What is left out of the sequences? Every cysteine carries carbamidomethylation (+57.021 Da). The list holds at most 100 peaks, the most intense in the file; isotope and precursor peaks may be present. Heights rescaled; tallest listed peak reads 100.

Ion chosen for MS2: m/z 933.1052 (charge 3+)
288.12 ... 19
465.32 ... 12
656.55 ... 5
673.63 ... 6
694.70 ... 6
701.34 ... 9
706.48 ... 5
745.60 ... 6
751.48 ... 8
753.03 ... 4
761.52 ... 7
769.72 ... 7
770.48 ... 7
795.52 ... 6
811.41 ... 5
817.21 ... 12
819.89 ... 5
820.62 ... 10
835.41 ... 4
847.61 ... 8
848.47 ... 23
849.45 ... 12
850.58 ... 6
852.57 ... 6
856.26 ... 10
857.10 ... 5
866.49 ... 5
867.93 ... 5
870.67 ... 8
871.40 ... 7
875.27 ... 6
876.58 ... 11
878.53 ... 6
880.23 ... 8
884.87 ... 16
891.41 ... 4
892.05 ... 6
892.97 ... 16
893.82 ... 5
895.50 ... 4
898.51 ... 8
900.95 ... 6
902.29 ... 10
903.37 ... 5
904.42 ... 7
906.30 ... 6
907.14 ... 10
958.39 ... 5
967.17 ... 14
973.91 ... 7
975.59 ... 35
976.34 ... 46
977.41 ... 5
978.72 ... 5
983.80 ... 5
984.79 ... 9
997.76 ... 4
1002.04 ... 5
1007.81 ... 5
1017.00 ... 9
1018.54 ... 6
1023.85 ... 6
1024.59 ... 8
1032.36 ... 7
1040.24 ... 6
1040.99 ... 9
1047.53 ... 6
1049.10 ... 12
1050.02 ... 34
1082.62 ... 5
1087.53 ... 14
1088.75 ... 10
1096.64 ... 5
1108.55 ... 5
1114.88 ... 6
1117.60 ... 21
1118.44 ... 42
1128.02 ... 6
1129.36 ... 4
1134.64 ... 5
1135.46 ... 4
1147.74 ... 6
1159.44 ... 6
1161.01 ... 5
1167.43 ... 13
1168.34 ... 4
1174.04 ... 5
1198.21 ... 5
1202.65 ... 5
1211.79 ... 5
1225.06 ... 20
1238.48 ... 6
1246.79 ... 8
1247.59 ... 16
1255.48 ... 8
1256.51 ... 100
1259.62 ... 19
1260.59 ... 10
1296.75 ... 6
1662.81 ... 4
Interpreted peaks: 288.12 y2, 465.32 b3, 701.34 b5, 751.48 y12^2, 795.52 y6, 819.89 y13^2, 848.47 b6, 849.45 b6 isotope, 856.26 b14^2, 876.58 y14^2, 975.59 y16^2, 1002.04 b16^2, 1018.54 a8, 1049.10 y17^2, 1087.53 y8, 1117.60 y18^2, 1167.43 y19^2, 1198.21 b19^2, 1202.65 y9, 1225.06 y20^2, 1259.62 y10, 1260.59 y10 isotope, 1296.75 b10
Matches:
- WYDVHFPTLHNKGDYETYQDIR: 0.99
Calculated monoisotopic mass: 2796.2932 Da | Error: +0.2 ppm | Source protein: VWFD domain-containing protein (MUC5ACL, A0A8V0ZTK4) | Position in protein: 1478-1499 | Protein's organism: Gallus gallus | Measured neutral mass: 2796.294 Da | Residues the ladder does not order: W1-Y2, P7-T8, N11-K12, Y15-E16, T17-Q19, I21-R22

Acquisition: Species sampled: Gallus gallus. Conditions of this sample: strain: Lohmann Tradition laying hens; material: egg vitelline membrane; time: 0 days (freshly laid); treatment: none (freshly laid). The proteins had been digested by trypsin. Acquired on LTQ Orbitrap Velos. The fragment scans are low resolution (about ±0.5 m/z).